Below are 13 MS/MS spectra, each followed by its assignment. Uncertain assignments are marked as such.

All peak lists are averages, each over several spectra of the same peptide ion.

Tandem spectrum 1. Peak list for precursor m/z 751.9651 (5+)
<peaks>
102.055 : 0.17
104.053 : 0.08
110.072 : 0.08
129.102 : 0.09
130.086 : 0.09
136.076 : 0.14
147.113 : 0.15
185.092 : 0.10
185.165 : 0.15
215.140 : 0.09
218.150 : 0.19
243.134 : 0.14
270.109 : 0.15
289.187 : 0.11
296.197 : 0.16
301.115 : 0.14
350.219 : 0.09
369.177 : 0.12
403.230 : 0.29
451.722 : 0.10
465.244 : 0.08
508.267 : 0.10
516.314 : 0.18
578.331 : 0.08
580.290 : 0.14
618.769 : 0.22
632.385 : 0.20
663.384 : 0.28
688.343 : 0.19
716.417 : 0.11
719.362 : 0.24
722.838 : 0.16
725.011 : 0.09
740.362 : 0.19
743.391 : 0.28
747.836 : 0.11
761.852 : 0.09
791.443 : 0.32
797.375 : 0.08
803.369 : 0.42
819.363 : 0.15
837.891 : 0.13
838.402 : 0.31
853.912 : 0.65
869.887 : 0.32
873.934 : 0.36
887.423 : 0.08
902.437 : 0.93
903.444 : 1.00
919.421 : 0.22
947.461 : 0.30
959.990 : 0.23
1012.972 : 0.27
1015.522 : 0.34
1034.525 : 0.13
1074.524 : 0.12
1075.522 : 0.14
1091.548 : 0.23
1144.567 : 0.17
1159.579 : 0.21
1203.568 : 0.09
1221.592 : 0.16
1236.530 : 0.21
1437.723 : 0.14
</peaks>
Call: VIHDISEMNRIEPGDVLVTDM[+15.9949]TDPDWEPIM[+15.9949]KK
P(correct): 0.90
Explained intensity: 39%
Bonds covered: 13 of 31
Protein match: Phosphoenolpyruvate synthase (ppsA, P23538)
Ion assignments:
102.055: imm(E)
104.053: imm(M)
110.072: imm(H)
129.102: y(1)-H2O
130.086: y(1)-NH3
147.113: y(1)
185.165: a(2)
270.109: internal PGD
350.219: b(3)
369.177: internal PGDV
465.244: b(4)
578.331: b(5)
580.290: y(9)++
632.385: y(5)
719.362: b(12)++
761.852: y(12)++
819.363: y(13)++
837.891: y(14)-CH4SO++
853.912: b(15)++
869.887: y(14)++
887.423: y(15)-CH4SO++
903.444: b(16)++
919.421: y(15)++
959.990: b(17)++
1159.579: y(9)
1437.723: b(12)

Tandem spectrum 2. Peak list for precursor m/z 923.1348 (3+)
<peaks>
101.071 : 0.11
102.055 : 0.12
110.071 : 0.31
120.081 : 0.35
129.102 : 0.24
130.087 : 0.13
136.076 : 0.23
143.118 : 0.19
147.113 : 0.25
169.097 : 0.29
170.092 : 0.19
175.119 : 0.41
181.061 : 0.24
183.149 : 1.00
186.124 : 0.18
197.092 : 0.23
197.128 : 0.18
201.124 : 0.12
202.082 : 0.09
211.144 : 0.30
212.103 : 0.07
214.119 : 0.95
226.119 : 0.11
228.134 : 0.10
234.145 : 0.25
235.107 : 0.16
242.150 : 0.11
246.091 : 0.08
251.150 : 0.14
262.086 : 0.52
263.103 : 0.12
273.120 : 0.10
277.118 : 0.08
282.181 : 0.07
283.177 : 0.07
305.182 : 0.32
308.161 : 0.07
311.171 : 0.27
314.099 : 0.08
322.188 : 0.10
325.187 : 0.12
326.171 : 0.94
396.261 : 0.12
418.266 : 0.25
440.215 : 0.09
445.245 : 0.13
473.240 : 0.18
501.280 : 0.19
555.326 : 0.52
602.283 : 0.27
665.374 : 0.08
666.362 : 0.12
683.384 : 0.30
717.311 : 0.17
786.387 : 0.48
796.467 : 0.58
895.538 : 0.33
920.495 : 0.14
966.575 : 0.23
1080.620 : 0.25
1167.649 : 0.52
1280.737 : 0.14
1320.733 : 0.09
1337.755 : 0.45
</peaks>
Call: VNPIDFEN[+0.9840]SEGNLGLSNAVLQHLASK
P(correct): 0.55
Alternatives: VNPIDFENSEGN[+0.9840]LGLSNAVLQHLASK - 0.40
Too few site-determining ions to place the modification firmly.
Protein match: Adenylosuccinate lyase (purB, P0AB89)
Ion assignments (best match):
101.071: imm(Q)
102.055: imm(E)
110.071: imm(H)
120.081: imm(F)
129.102: y(1)-H2O
130.087: y(1)-NH3
147.113: y(1)
183.149: internal PI-CO
186.124: a(2)
197.092: b(2)-NH3
201.124: y(4)-NH3++
202.082: internal SN
211.144: internal PI
212.103: internal NP
214.119: b(2)
228.134: internal NL
234.145: y(2)
235.107: internal DF-CO
242.150: internal LQ
251.150: internal HL
263.103: internal DF
273.120: internal SNA
277.118: internal FE
283.177: a(3)
305.182: y(3)
311.171: b(3)
322.188: internal HLA
325.187: internal NPI
326.171: internal PID
418.266: y(4)
440.215: internal NPID
473.240: internal PIDF
555.326: y(5)
602.283: internal PIDFE
665.374: y(6)-H2O
666.362: y(6)-NH3
683.384: y(6)
717.311: internal PIDFEN[+0.9840]
796.467: y(7)
895.538: y(8)
966.575: y(9)
1080.620: y(10)
1167.649: y(11)
1280.737: y(12)
1320.733: y(13)-NH3
1337.755: y(13)

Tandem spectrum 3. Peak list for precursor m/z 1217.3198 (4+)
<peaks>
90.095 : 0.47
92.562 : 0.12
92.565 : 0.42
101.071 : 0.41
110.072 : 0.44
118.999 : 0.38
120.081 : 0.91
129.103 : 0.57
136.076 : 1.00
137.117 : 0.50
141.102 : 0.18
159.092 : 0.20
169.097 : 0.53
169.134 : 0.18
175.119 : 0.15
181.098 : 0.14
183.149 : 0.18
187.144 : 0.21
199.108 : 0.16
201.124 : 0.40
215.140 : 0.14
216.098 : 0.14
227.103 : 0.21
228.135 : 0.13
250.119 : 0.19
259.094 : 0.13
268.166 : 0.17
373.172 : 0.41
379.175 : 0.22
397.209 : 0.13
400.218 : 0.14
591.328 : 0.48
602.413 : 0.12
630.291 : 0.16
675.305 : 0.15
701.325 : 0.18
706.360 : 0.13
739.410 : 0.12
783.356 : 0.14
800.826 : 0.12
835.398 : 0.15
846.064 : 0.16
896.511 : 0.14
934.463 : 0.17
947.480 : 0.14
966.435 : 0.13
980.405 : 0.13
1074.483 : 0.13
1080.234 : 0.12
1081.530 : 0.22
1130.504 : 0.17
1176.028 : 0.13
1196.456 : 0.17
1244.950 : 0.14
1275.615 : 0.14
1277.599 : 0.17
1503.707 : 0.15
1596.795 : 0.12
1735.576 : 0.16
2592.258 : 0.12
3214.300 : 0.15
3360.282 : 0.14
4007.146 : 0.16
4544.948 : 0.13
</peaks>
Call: VTDGVVTDEIHYLSAIEEGN[+0.9840]YVIAQANSN[+0.9840]LDEEGHFVEDLVTCR
P(correct): 0.35
Alternatives: VTDGVVTDEIHYLSAIEEGN[+0.9840]YVIAQAN[+0.9840]SNLDEEGHFVEDLVTCR - 0.30; VTDGVVTDEIHYLSAIEEGNYVIAQAN[+0.9840]SN[+0.9840]LDEEGHFVEDLVTCR - 0.25
Too few site-determining ions to place the modification firmly.
Protein match: DNA-directed RNA polymerase subunit beta (rpoB, P0A8V2)
Ion assignments (best match):
101.071: imm(Q)
110.072: imm(H)
120.081: imm(F)
136.076: imm(Y)
175.119: y(1)
201.124: b(2)
373.172: b(4)
379.175: y(3)
591.328: y(5)
706.360: y(6)
783.356: y(21)+++
835.398: y(7)
934.463: y(8)
1081.530: y(9)
1130.504: y(20)-NH3++
1275.615: y(11)

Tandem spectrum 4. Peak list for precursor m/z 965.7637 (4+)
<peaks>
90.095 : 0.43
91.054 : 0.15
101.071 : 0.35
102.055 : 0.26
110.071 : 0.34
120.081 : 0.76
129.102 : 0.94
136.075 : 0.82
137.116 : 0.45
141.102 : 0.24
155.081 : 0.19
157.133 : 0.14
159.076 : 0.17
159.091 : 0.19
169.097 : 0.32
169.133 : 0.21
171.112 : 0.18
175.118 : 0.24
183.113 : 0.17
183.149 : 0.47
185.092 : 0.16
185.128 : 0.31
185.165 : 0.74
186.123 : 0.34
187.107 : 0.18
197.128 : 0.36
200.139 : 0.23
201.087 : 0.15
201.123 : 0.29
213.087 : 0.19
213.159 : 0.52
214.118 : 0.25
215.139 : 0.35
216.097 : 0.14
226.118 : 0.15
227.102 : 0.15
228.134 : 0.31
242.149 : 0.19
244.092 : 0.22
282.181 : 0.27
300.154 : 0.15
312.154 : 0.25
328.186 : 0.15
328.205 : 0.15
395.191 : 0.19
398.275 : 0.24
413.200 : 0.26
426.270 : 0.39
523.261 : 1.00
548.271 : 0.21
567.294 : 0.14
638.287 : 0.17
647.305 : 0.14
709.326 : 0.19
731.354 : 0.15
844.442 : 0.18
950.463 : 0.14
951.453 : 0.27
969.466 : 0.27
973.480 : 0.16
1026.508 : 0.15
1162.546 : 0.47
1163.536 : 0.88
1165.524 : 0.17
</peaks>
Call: VINVINGKTDTLLEISVLPLDSYAKPDIEAN[+0.9840]YQGR
P(correct): 0.90
Explained intensity: 36%
Bonds covered: 9 of 34
Protein match: Outer membrane protein Slp (slp, P37194)
Ion assignments:
101.071: imm(Q)
102.055: imm(E)
136.075: imm(Y)
175.118: y(1)
185.165: a(2)
213.159: b(2)
398.275: a(4)
413.200: internal PLDS
426.270: b(4)
523.261: y(4)
638.287: y(5)
647.305: internal PLDSYA
709.326: y(6)
951.453: y(8)
969.466: y(17)++
1163.536: y(10)

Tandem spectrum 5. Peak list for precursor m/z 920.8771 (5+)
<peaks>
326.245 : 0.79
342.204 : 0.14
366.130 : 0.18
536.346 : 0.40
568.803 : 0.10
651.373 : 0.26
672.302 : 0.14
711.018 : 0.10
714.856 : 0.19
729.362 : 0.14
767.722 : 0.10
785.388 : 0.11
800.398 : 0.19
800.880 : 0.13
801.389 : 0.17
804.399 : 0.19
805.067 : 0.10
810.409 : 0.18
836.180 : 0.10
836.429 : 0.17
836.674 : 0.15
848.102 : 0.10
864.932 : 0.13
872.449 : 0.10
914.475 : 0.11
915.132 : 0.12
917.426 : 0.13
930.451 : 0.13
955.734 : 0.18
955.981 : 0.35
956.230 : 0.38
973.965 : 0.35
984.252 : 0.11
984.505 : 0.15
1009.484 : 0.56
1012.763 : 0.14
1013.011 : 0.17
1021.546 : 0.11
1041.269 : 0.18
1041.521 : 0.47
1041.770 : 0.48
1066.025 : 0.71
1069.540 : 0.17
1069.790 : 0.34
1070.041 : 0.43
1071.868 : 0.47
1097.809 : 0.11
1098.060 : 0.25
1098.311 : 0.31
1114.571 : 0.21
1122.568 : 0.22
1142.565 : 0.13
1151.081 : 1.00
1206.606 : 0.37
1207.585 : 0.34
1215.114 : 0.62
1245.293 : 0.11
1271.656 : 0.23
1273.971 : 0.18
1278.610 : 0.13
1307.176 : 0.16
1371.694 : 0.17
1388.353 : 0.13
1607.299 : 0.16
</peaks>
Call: VLLLDNLSDYIKPGMSVEAIQGIIASMKGDYEDRVDDYIIK
P(correct): 0.99
Explained intensity: 56%
Bonds covered: 21 of 40
Protein match: Pole-localizer protein TmaR (tmaR, P0A8M6)
Ion assignments:
326.245: b(3)
342.204: internal LLD
366.130: internal SDY
536.346: y(4)
568.803: y(9)++
651.373: y(5)
711.018: y(18)+++
714.856: y(11)++
767.722: y(20)+++
800.880: y(13)++
801.389: y(13)++ 13C
810.409: y(21)+++
848.102: y(22)+++
864.932: y(14)++
930.451: y(15)++
973.965: y(16)++
1009.484: y(17)++
1066.025: y(18)++
1071.868: y(29)+++
1114.571: y(30)+++
1122.568: y(19)++
1142.565: y(20)-NH3++
1151.081: y(20)++
1206.606: y(32)+++
1215.114: y(21)++
1271.656: y(22)++
1273.971: y(34)+++
1307.176: y(23)++
1371.694: y(24)++
1607.299: y(29)++

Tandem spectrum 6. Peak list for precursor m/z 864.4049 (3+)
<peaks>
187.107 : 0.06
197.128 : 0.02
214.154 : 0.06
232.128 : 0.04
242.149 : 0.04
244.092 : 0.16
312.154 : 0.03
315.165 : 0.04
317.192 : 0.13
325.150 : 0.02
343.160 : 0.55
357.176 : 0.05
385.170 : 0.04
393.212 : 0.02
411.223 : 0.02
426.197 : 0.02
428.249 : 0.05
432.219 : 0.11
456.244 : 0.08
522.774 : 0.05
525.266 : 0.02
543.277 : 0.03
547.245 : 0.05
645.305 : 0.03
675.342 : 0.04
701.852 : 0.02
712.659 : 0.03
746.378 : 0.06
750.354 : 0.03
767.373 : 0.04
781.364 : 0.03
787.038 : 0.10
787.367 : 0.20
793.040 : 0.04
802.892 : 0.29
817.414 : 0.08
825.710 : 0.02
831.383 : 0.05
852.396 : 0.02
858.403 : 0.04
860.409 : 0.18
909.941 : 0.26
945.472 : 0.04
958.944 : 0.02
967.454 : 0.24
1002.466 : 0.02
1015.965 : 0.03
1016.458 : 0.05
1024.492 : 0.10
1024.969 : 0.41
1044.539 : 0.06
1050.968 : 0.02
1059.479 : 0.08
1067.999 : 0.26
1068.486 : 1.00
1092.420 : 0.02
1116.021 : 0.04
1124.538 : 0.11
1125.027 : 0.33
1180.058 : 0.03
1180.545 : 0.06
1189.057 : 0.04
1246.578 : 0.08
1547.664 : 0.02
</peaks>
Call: VDQLSN[+0.9840]DVN[+0.9840]AMRSDVQAAKDDAAR
P(correct): 0.99
Explained intensity: 80%
Bonds covered: 19 of 23
Protein match: Major outer membrane lipoprotein Lpp (lpp, P69776)
Ion assignments:
187.107: a(2)
214.154: internal QL-CO
242.149: internal QL
244.092: internal DQ
315.165: a(3)
317.192: y(3)
325.150: b(3)-H2O
343.160: b(3)
357.176: internal DQL
428.249: a(4)
432.219: y(4)
456.244: b(4)
522.774: y(10)++
525.266: b(5)-H2O
543.277: b(5)
547.245: y(5)
675.342: y(6)
701.852: y(13)++
746.378: y(7)
750.354: y(21)+++
767.373: y(14)++
793.040: y(22)+++
802.892: y(15)++
817.414: y(8)
831.383: y(23)+++
858.403: p-H2O+++
860.409: y(16)++
909.941: y(17)++
945.472: y(9)
967.454: y(18)++
1015.965: y(19)-H2O++
1016.458: y(19)-NH3++
1024.969: y(19)++
1044.539: y(10)
1059.479: y(20)-H2O++
1068.486: y(20)++
1116.021: y(21)-H2O++
1125.027: y(21)++
1180.058: y(22)-H2O++
1180.545: y(22)-NH3++
1189.057: y(22)++
1547.664: b(14)

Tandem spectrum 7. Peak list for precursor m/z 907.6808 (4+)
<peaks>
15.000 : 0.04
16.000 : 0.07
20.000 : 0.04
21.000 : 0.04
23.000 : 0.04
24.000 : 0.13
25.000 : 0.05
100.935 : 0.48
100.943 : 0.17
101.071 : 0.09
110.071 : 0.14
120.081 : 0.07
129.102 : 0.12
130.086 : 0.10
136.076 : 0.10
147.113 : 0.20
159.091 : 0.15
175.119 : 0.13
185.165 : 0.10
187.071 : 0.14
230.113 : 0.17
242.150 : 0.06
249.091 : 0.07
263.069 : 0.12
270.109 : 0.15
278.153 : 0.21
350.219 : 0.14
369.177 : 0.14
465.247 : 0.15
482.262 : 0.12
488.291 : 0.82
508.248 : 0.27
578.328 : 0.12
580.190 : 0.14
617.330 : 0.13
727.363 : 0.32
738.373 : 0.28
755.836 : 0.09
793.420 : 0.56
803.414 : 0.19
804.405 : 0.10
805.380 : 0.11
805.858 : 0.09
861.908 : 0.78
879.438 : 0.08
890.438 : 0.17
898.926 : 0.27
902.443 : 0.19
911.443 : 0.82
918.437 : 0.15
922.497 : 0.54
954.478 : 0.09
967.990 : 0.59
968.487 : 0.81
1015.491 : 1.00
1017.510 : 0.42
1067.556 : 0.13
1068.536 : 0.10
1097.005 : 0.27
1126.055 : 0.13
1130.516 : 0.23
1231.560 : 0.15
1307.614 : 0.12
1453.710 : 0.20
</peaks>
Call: VIHDISEM[+15.9949]NRIEPGDVLVTDM[+15.9949]TDPDWEPIMK
P(correct): 0.99
Explained intensity: 65%
Bonds covered: 18 of 30
Protein match: Phosphoenolpyruvate synthase (ppsA, P23538)
Ion assignments:
110.071: imm(H)
129.102: y(1)-H2O
130.086: y(1)-NH3
147.113: y(1)
159.091: imm(W)
185.165: a(2)
249.091: internal M[+15.9949]T
263.069: internal DM[+15.9949]
270.109: internal PGD
278.153: y(2)
350.219: b(3)
369.177: internal PGDV
465.247: b(4)
482.262: internal PGDVL
488.291: y(4)
508.248: y(8)++
578.328: b(5)
617.330: y(5)
727.363: b(12)++
803.414: y(6)
804.405: b(14)++
861.908: b(15)++
902.443: b(16)-H2O++
911.443: b(16)++
918.437: y(7)
967.990: b(17)++
968.487: b(17)++ 13C
1015.491: y(8)
1017.510: b(18)++
1130.516: y(9)
1231.560: y(10)
1453.710: b(12)

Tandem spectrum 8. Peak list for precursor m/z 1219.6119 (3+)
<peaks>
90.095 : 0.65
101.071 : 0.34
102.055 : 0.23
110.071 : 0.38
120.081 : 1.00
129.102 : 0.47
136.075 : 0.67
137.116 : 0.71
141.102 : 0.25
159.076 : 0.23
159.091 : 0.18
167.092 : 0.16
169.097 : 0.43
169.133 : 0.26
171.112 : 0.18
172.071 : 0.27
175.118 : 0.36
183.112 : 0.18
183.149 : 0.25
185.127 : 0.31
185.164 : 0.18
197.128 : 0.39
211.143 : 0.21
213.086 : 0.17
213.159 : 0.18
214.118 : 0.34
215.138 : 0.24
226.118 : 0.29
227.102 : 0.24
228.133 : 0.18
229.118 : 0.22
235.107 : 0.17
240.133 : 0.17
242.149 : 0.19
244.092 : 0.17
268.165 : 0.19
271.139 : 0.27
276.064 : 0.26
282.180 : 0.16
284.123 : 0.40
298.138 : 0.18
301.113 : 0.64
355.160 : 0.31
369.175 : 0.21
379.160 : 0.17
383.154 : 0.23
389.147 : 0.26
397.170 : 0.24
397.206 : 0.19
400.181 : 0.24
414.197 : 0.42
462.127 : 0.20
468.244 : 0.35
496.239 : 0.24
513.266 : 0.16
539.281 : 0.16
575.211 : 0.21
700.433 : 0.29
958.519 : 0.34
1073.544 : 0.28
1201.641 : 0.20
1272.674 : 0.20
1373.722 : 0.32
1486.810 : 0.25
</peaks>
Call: VNGELVDAC[+57.0215]DLIEN[+0.9840]DAQLSIITAKDEEGLEIIR
P(correct): 0.90
Explained intensity: 31%
Bonds covered: 12 of 32
Protein match: Threonine--tRNA ligase (thrS, P0A8M3)
Ion assignments:
101.071: imm(Q)
102.055: imm(E)
175.118: y(1)
214.118: b(2)
271.139: b(3)
301.113: internal NGE
383.154: b(4)-NH3
389.147: internal C[+57.0215]DL
400.181: b(4)
414.197: internal NGEL
462.127: internal DAC[+57.0215]D
496.239: b(5)-NH3
513.266: b(5)
700.433: y(6)
958.519: y(8)
1073.544: y(9)
1201.641: y(10)
1272.674: y(11)
1373.722: y(12)
1486.810: y(13)

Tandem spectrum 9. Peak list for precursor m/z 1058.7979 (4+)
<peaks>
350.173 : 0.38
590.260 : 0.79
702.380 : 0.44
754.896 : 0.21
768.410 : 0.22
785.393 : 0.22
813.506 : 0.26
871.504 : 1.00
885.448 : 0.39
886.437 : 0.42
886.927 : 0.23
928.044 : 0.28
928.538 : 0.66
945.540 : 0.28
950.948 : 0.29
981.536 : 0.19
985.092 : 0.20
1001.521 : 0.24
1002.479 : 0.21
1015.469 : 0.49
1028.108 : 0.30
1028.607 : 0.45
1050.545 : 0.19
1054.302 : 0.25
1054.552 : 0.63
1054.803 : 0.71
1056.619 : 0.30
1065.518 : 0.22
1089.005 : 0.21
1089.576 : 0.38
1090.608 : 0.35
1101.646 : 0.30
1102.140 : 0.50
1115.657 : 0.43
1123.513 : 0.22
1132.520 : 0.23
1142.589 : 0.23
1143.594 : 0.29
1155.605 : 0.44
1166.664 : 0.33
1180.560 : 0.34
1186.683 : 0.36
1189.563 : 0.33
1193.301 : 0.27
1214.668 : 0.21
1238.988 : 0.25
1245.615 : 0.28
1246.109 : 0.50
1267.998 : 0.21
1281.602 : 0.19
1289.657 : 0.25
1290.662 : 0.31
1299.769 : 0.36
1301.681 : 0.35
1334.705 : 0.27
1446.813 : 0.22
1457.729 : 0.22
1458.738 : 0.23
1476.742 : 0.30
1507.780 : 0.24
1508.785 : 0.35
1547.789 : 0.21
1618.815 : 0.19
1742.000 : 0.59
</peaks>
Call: VMVTSHLGRPTEGEYN[+0.9840]EEFSLLPVVNYLKDKLSNPVR
P(correct): 0.85
Explained intensity: 50%
Bonds covered: 16 of 36
Protein match: Phosphoglycerate kinase (pgk, P0A799)
Ion assignments:
768.410: b(7)
813.506: y(7)
871.504: y(15)++
886.927: b(16)++
928.044: y(16)++
928.538: y(8)
981.536: b(9)
1028.108: y(18)++
1028.607: y(18)++ 13C
1054.302: p-H2O++++
1054.552: p-NH3++++
1054.803: p-NH3++++ 13C
1056.619: y(9)
1101.646: y(19)++
1102.140: y(19)++ 13C
1155.605: y(30)+++
1180.560: b(21)-H2O++
1189.563: b(21)++
1193.301: y(31)+++
1238.988: y(32)+++
1246.109: b(22)++
1267.998: y(33)+++
1290.662: b(12)-H2O
1301.681: y(34)+++
1334.705: y(35)+++
1446.813: y(12)
1476.742: b(14)-H2O
1742.000: y(15)

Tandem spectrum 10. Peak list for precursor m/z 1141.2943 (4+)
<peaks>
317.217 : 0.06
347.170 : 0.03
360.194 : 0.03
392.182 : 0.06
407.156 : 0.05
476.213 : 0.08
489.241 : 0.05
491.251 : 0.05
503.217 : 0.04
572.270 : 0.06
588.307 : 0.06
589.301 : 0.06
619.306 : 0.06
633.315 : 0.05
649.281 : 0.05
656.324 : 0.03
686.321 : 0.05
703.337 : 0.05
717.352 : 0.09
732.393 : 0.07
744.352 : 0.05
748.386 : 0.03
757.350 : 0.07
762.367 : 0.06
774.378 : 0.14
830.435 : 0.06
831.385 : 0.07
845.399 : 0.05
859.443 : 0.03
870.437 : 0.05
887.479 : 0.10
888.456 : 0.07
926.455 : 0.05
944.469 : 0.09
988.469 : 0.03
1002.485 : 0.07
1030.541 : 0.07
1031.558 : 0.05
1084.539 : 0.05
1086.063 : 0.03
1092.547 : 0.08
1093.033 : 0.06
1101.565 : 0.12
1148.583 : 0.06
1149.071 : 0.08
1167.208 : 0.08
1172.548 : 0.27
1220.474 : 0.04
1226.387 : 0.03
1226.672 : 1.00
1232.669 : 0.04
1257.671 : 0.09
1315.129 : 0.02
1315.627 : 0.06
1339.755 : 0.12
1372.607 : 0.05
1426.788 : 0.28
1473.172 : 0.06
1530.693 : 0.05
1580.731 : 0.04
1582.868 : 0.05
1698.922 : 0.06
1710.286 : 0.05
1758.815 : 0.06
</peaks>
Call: VQYDLIVTNPPYVDAEDMSDLPN[+0.9840]EYRHEPELGLASGTDGLK
P(correct): 0.90
Explained intensity: 17%
Bonds covered: 13 of 40
Protein match: Ribosomal protein uL3 glutamine methyltransferase (prmB, P39199)
Ion assignments:
317.217: y(3)
619.306: b(5)
732.393: b(6)
748.386: y(8)
1031.558: y(11)
1092.547: y(20)++
1093.033: y(20)++ 13C
1149.071: y(21)++
1257.671: y(13)
1315.627: y(24)++
1473.172: y(27)++
1530.693: y(28)++
1710.286: y(31)++
1758.815: y(32)++

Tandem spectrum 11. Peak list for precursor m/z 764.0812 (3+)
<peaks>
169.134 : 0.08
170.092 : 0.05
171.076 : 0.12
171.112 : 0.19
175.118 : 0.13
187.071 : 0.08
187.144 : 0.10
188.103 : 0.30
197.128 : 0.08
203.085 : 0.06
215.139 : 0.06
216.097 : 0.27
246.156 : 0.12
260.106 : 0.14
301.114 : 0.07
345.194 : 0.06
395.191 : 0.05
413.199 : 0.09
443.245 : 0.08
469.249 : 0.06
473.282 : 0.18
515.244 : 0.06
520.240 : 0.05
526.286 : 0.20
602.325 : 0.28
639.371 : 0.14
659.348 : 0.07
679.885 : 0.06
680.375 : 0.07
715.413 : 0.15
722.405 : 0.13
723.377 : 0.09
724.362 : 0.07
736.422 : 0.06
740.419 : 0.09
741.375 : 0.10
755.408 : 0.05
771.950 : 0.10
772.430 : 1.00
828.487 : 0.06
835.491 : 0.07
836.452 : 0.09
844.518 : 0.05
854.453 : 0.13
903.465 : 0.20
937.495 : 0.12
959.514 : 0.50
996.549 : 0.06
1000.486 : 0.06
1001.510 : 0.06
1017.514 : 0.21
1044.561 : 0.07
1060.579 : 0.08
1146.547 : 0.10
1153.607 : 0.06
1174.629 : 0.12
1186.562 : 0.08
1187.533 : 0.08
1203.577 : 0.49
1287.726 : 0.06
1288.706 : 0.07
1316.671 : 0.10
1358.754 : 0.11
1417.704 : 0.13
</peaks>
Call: VAEN[+0.9840]GYIAIALNDTTEVVIKR
P(correct): 0.90
Explained intensity: 15%
Bonds covered: 11 of 20
Protein match: Sec translocon accessory complex subunit YajC (yajC, P0ADZ7)
Ion assignments:
171.112: b(2)
175.118: y(1)
473.282: y(8)++
679.885: y(12)++
680.375: y(12)++ 13C
736.422: y(13)++
771.950: y(14)++
828.487: y(15)++
844.518: y(7)
1060.579: y(9)
1174.629: y(10)
1287.726: y(11)
1358.754: y(12)

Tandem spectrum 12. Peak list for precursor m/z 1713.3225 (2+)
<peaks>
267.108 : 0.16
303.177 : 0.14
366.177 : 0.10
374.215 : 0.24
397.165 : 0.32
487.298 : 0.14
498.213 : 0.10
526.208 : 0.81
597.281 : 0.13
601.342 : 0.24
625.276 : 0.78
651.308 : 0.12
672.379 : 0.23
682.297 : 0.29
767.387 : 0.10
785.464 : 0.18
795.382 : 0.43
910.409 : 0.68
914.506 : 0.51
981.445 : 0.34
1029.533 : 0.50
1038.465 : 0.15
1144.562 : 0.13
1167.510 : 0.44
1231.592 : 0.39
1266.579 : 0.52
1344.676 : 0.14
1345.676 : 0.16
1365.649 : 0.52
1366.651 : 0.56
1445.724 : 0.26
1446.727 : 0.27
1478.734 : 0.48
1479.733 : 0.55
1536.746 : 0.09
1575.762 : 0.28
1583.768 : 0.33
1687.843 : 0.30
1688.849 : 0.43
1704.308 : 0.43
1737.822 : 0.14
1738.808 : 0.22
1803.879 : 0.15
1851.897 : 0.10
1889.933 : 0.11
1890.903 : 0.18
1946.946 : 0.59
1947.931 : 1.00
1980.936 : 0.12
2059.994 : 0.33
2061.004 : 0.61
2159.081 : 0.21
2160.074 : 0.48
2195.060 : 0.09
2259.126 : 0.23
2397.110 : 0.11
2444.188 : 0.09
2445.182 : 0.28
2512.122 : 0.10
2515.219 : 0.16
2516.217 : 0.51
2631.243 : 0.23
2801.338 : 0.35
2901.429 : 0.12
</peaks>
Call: VC[+57.0215]HEVGLDAGEVVIGSDIETLSDDELAN[+0.9840]LAQR
P(correct): 0.99
Explained intensity: 73%
Bonds covered: 22 of 31
Protein match: Magnesium-transporting ATPase, P-type 1 (mgtA, P0ABB8)
Ion assignments:
267.108: internal HE
303.177: y(2)
366.177: internal HEV
374.215: y(3)
397.165: b(3)
487.298: y(4)
498.213: a(4)
526.208: b(4)
597.281: a(5)
625.276: b(5)
682.297: b(6)
767.387: a(7)
795.382: b(7)
910.409: b(8)
981.445: b(9)
1038.465: b(10)
1167.510: b(11)
1266.579: b(12)
1345.676: y(12)
1365.649: b(13)
1366.651: b(13) 13C
1446.727: y(13)
1478.734: b(14)
1479.733: b(14) 13C
1575.762: y(14)
1583.768: y(30)++
1688.849: y(15)
1704.308: p-H2O++
1737.822: b(17)
1738.808: b(17) 13C
1803.879: y(16)
1890.903: y(17)
1947.931: y(18)
2061.004: y(19)
2160.074: y(20)
2259.126: y(21)
2445.182: y(23)
2516.217: y(24)
2631.243: y(25)
2801.338: y(27)

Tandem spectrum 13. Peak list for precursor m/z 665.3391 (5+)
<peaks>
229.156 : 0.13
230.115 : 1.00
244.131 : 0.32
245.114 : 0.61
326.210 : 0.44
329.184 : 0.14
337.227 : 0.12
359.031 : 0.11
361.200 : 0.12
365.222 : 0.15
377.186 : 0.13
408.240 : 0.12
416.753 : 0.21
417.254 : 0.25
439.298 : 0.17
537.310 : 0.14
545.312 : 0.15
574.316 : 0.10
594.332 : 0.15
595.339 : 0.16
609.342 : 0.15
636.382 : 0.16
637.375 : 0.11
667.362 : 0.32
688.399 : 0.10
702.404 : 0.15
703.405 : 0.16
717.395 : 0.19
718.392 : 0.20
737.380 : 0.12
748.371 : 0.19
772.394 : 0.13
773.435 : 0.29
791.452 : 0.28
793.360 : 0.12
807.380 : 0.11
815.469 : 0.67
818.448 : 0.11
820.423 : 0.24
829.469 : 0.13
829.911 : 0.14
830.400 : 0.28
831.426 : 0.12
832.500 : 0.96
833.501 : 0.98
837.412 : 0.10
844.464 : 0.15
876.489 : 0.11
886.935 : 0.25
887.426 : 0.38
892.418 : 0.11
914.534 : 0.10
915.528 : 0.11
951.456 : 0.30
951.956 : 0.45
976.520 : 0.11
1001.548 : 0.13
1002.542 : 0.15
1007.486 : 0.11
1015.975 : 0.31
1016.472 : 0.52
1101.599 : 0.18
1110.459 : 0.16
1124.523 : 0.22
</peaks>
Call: VMVTSHLGRPTEGEYN[+0.9840]EEFSLLPVVNYLK
P(correct): 0.90
Explained intensity: 44%
Bonds covered: 7 of 28
Protein match: Phosphoglycerate kinase (pgk, P0A799)
Ion assignments:
377.186: internal VNY
408.240: y(7)-NH3++
416.753: y(7)++
537.310: y(4)
636.382: y(5)
637.375: y(5) 13C
702.404: y(12)-H2O++
793.360: b(21)+++
815.469: y(7)-NH3
820.423: b(15)-H2O++
831.426: p++++
832.500: y(7)
833.501: y(7) 13C
886.935: b(16)++
887.426: b(16)++ 13C
951.456: b(17)++
951.956: b(17)++ 13C
1007.486: b(18)-NH3++
1015.975: b(18)++
1016.472: b(18)++ 13C
1124.523: b(20)-NH3++

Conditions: Sample species: Escherichia coli. Fragmentation used: HCD.